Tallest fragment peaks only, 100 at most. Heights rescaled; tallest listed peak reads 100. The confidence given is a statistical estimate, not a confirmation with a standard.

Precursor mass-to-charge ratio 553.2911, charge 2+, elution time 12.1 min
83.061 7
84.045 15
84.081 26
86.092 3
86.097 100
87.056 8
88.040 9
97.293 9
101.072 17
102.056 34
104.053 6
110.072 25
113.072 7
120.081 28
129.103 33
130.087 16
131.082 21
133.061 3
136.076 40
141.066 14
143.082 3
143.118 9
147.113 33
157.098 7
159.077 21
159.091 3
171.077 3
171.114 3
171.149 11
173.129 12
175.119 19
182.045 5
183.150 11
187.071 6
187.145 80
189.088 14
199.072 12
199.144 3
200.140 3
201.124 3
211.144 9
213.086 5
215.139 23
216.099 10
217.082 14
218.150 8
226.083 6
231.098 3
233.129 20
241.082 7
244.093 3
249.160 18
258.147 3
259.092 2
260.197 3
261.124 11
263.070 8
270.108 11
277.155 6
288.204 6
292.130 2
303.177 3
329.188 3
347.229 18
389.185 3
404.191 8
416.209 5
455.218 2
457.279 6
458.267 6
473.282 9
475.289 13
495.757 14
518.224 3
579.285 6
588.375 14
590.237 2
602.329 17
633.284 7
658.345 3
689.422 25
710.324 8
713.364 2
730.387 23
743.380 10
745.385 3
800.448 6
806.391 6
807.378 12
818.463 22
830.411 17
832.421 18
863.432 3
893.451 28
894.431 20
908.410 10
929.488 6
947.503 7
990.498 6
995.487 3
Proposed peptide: ASEETLQSLK
Probability: 0.99
Modified residues: none
From protein: SEC14-like protein 4 (SEC14L4, Q9UDX3)
Organism: Homo sapiens
Residues whose order the peaks leave open: A1-S2
Fragment assignments: 84.05 (Imm-E-18), 84.08 (Imm-K-17), 86.10 (Imm-L/I), 101.07 (Imm-Q), 102.06 (Imm-E), 129.10 (y1-18), 130.09 (y1-17), 131.08 (a2), 141.07 (b2-18), 147.11 (y1), 159.08 (b2), 260.20 (y2), 270.11 (b3-18), 347.23 (y3), 457.28 (y4-18), 458.27 (y4-17), 475.29 (y4), 588.38 (y5), 689.42 (y6), 800.45 (y7-18), 818.46 (y7), 929.49 (y8-18), 947.50 (y8)

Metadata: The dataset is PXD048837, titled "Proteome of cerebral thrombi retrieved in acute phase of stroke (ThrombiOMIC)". organism=Homo sapiens. Conditions of this sample: material: cerebral thrombus; clinical group: acute ischemic stroke with large vessel occlusion; treatment: mechanical thrombectomy; extract: gel portion 130-40 kDa, in-gel tryptic digest. Protease for the digest: trypsin. Note that the data were acquired on Q Exactive with HCD fragmentation.